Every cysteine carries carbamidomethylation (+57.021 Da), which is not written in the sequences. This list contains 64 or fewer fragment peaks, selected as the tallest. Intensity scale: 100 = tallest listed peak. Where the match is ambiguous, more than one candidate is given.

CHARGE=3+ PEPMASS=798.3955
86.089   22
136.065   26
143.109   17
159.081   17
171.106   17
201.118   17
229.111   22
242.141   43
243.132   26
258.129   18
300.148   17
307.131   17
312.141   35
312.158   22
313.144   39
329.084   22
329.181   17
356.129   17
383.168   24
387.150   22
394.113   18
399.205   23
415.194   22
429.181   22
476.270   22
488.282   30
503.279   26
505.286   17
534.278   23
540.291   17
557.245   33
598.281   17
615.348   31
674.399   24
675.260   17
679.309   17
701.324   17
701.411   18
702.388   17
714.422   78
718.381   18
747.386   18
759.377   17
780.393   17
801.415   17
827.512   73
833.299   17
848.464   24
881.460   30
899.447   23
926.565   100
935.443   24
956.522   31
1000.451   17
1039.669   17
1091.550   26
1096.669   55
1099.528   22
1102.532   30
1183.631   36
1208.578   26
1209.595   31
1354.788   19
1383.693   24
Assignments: y5 (488.282) | b4 (505.286) | b7 (747.386) | y9-NH3 (899.447) | b9 (935.443) | b11 (1091.550) | y10 (1102.532)
Potential peptides:
1. FPIFQGGMGVGISWDELAGNVAK	strong, 90%
Mods: none
Molecular formula: C110H165N27O31S
Calculated monoisotopic mass: 2392.1886 Da
Error: -10.0 ppm
Share of listed intensity explained: 10%
Bonds covered: 6 of 22
Observed mass: 2392.165 Da

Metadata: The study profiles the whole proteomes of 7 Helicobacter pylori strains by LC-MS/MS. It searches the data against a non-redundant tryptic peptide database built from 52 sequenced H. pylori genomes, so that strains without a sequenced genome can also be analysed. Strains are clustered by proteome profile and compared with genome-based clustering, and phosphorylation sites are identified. The sample: organism: Helicobacter pylori. Proteins were digested with trypsin.